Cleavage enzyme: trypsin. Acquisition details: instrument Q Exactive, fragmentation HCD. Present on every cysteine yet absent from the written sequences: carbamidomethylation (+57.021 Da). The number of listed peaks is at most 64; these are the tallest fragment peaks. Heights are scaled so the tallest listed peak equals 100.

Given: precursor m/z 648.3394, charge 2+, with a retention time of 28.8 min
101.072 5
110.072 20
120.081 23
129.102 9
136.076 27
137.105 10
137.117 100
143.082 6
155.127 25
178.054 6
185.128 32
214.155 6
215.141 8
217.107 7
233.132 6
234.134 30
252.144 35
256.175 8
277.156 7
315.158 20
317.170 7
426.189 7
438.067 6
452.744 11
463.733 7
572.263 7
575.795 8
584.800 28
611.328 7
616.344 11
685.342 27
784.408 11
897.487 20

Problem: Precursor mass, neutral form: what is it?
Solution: Neutral mass: 1294.664 Da; formula: (m/z − 1.00728) × 2.

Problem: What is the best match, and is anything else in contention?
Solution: DK(+8.01)M(+15.99)LVIEQCK(+8.01) (99%)

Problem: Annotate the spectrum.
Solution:
y1-H2O: 137.117
b2: 252.144
b2-H2O: 234.134
y5: 685.342
y1: 155.127
y2: 315.158
y7: 897.487
y6: 784.408
y3-NH3: 426.189
b5: 611.328
y4: 572.263
Q immonium: 101.072